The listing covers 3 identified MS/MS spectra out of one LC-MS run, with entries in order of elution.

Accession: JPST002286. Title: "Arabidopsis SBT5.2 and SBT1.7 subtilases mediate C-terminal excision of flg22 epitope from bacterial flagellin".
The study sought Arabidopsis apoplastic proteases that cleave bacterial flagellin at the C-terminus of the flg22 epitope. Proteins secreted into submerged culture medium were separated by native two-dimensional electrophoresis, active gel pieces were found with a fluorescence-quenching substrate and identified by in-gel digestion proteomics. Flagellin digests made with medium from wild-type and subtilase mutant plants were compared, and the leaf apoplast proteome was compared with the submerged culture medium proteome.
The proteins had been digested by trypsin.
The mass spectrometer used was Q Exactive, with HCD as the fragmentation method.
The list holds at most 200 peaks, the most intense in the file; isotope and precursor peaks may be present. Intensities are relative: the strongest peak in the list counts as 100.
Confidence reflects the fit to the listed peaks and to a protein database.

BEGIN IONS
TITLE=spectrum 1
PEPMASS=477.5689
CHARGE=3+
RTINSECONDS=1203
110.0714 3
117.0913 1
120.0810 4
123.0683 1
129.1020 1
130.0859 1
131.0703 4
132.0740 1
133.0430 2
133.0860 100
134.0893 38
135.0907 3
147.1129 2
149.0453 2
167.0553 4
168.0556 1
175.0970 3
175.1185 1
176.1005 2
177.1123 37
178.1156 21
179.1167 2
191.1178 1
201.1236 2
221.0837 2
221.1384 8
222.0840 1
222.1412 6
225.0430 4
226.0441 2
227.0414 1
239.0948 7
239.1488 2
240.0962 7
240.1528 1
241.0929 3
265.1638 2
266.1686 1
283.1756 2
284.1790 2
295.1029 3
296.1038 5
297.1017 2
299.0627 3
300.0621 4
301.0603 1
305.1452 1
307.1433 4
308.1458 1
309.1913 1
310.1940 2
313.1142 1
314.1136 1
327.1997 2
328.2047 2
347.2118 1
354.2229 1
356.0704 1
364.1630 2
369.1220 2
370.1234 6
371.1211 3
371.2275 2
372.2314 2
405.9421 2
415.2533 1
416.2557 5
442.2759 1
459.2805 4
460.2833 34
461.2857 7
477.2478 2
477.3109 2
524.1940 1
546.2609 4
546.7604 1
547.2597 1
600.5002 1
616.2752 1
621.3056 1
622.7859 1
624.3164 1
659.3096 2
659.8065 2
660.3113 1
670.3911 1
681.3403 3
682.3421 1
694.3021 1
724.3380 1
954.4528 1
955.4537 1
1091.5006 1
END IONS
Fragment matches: Imm-H (110.07), Imm-F (120.08), y1-H2O (129.10), y1-NH3 (130.09), Imm-C(cam) (133.04), y1 (147.11), y2 (307.14), y2 iso1 (308.15), y9++ (546.26), y9++ iso1 (546.76), y9++ iso2 (547.26), y5 (624.32), y11++ (659.31), y11++ iso1 (659.81), y11++ iso2 (660.31), y6 (681.34), y6 iso1 (682.34), b8 (954.45), b8 iso1 (955.45)
First choice: IPEHC[+57.0215]LGFGLC[+57.0215]K
Probability: 0.90

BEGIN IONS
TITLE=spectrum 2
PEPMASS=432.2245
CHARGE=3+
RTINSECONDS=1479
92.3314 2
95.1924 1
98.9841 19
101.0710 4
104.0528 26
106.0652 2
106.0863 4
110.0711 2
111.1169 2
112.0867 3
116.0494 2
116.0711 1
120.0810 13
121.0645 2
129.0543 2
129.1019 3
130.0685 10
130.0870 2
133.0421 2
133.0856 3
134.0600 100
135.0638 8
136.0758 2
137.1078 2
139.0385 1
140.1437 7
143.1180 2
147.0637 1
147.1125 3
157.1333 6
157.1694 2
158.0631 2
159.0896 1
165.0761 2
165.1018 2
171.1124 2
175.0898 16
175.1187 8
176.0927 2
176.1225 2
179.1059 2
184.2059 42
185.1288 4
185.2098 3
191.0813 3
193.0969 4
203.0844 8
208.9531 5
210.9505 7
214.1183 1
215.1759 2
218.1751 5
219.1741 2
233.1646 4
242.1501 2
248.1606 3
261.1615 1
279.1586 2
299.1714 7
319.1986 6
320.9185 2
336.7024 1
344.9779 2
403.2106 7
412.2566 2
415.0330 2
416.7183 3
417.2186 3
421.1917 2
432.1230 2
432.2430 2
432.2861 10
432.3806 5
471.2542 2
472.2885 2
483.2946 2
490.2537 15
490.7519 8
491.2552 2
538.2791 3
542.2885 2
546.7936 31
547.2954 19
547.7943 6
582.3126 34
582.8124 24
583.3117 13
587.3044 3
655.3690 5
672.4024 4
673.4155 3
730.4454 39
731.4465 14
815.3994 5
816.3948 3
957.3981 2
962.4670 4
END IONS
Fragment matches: Imm-M (104.05), Imm-R-NH3 (112.09), Imm-F (120.08), Imm-C(cam) (133.04), a2 (175.09), y1 (175.12), a2 iso1 (176.09), y1 iso1 (176.12), b2 (203.08), y5++ (336.70), y3 (403.21), y6++ (416.72), y6++ iso1 (417.22), int LFC[+57.0215] (421.19), y7++ (490.25), y7++ iso1 (490.75), y7++ iso2 (491.26), y8-NH3++ (538.28), y4-NH3 (542.29), y8++ (546.79), y8++ iso1 (547.30), y8++ iso2 (547.79), y9++ (582.31), y9++ iso1 (582.81), y9++ iso2 (583.31), y5-NH3 (655.37), y5 (672.40), y6-NH3 (815.40), y7-NH3 (962.47)
First choice: MALFC[+57.0215]LRPMR
Probability: 0.99

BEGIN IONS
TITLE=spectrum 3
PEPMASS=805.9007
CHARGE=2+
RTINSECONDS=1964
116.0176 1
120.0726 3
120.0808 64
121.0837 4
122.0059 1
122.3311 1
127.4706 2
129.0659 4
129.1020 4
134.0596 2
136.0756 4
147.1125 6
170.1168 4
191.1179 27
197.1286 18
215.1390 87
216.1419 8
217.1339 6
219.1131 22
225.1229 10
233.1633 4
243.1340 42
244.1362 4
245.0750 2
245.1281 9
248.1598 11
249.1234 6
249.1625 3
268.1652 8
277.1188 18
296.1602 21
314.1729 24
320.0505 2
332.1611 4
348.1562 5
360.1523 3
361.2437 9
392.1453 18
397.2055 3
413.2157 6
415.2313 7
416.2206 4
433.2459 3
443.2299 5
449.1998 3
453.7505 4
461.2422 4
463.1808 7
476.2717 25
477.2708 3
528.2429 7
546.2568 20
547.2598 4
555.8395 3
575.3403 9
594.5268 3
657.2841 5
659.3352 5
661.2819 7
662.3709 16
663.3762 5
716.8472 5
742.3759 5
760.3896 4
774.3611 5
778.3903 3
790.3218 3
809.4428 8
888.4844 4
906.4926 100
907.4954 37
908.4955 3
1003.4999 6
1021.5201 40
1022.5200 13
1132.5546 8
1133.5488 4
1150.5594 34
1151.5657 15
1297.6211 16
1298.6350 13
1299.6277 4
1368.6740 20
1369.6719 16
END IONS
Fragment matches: Imm-F (120.08), Imm-F iso1 (121.08), y1-H2O (129.10), y1 (147.11), int AF-CO (191.12), a2 (215.14), a2 iso1 (216.14), int PF-CO (217.13), int AF (219.11), b2-H2O (225.12), b2 (243.13), b2 iso1 (244.14), int ED (245.08), int PF (245.13), y2 (248.16), int FE-CO (249.12), y2 iso1 (249.16), int FE (277.12), b3-H2O (296.16), b3 (314.17), int PFS (332.16), int AFE (348.16), int DPF (360.15), y3 (361.24), int FED (392.15), a4 (433.25), b4-H2O (443.23), int FSVD (449.20), y8++ (453.75), b4 (461.24), int AFED (463.18), y4 (476.27), y4 iso1 (477.27), int PFSVD (546.26), int PFSVD iso1 (547.26), y5 (575.34), int PFSVDI (659.34), y6 (662.37), y6 iso1 (663.38), y7 (809.44), y8-H2O (888.48), y8 (906.49), y8 iso1 (907.50), y8 iso2 (908.50), y9-H2O (1003.50), y9 (1021.52), y9 iso1 (1022.52), y10-H2O (1132.55), y10-H2O iso1 (1133.55), y10 (1150.56), y10 iso1 (1151.57), y11 (1297.62), y11 iso1 (1298.64), y11 iso2 (1299.63), y12 (1368.67), y12 iso1 (1369.67)
First choice: EIAFEDPFSVDITK
Probability: 0.99